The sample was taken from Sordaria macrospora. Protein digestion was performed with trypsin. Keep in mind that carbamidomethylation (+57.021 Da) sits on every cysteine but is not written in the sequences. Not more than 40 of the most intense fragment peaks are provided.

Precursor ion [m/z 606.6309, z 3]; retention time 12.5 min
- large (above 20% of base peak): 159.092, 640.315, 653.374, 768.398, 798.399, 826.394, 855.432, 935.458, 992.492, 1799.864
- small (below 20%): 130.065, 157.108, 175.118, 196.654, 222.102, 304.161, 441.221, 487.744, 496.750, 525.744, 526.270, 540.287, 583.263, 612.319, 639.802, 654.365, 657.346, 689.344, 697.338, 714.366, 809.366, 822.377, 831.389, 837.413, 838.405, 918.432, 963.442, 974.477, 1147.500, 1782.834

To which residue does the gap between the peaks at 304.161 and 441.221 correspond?
It works out to 137.060, which fits histidine (H) (residue mass 137.059).

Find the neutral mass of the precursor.
Take the m/z, subtract 1.00728, multiply what remains by 3, and you get 1816.871 Da.

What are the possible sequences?
1. RPGGASNWHSDLVHER (99%)

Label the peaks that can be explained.
| m/z | ion |
|---|---|
| 175.12 | y1 |
| 304.16 | y2 |
| 441.22 | y3 |
| 540.29 | y4 |
| 653.37 | y5 |
| 768.40 | y6 |
| 855.43 | y7 |
| 992.49 | y8 |
| 496.75 | y8++ |
| 831.39 | y15++ |
| 526.27 | b6 |
| 640.32 | b7 |
| 826.39 | b8 |
| 963.44 | b9 |
| 525.74 | b10++ |
| 583.26 | b11++ |
| 639.80 | b12++ |
| 689.34 | b13++ |
| 822.38 | b15++ |
| 157.11 | y1-H2O |
| 837.41 | y7-H2O |
| 838.41 | y7-NH3 |
| 974.48 | y8-H2O |
| 487.74 | y8-H2O++ |
| 809.37 | b8-NH3 |
| 1147.50 | b11-H2O |
| 612.32 | a7 |
| 798.40 | a8 |
| 935.46 | a9 |
| 159.09 | imm. W |

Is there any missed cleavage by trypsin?
Missed cleavages: none.

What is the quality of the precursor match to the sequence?
m/z (calc) = 606.6312; error = -0.5 ppm.

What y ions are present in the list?
y1, y2, y3, y4, y5, y6, y7, y8 and y15.